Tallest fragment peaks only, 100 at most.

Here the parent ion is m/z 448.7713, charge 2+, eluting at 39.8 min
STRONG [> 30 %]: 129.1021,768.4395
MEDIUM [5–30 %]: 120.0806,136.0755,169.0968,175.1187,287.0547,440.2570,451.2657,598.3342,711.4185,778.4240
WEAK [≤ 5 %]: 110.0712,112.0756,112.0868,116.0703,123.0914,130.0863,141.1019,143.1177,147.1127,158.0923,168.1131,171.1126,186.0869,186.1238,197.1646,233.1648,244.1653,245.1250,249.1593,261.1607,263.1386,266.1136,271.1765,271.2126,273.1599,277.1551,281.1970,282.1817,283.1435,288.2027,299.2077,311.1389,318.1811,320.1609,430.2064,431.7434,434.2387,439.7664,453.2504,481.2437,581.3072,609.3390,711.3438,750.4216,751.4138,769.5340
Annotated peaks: imm R-17 112.0868, imm F 120.0806, imm Y 136.0755, GL-28 internal 143.1177, y1-17 158.0923, b2-18 168.1131, b2-17 169.0968, GL internal 171.1126, y1 175.1187, b2 186.1238, LF-28 internal 233.1648, YL-28 internal 249.1593, LF internal 261.1607, y2-17 271.1765, a3 271.2126, YL internal 277.1551, b3-18 281.1970, b3-17 282.1817, FY-28 internal 283.1435, y2 288.2027, b3 299.2077, FY internal 311.1389, GLF internal 318.1811, y3-17 434.2387, precursor-18(2+) 439.7664, precursor-17(2+) 440.2570, y3 451.2657, GLFY internal 481.2437, y4-17 581.3072, y4 598.3342, b5 609.3390, y5 711.4185, y6-17 751.4138, y6 768.4395
Proposed peptide: KGLFYLR, very high, 99%
PTMs: none
Formula: C44H69N11O9
Calculated mass: 895.5280 Da
Precursor error: +0.1 ppm
Matched intensity: 76%
Bonds covered: 6 of 6
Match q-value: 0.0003
Order not fixed by the main ion series: none

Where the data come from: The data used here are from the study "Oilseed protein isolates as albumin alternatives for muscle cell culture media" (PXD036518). The study tests bulk oilseed protein isolates from rapeseed, cottonseed and soybean as cheap replacements for recombinant albumin in serum-free media for bovine muscle stem cells. The isolates were characterized by shotgun proteomics to relate their protein composition to their function in culture. Experimental condition: organism: Brassica napus; material: rapeseed protein isolate; extract: alkaline extraction, acid precipitation, soluble at pH 7.2, ultrafiltration 3 kDa. The digest was prepared with trypsin. Spectra from Orbitrap Exploris 480, fragmentation method HCD.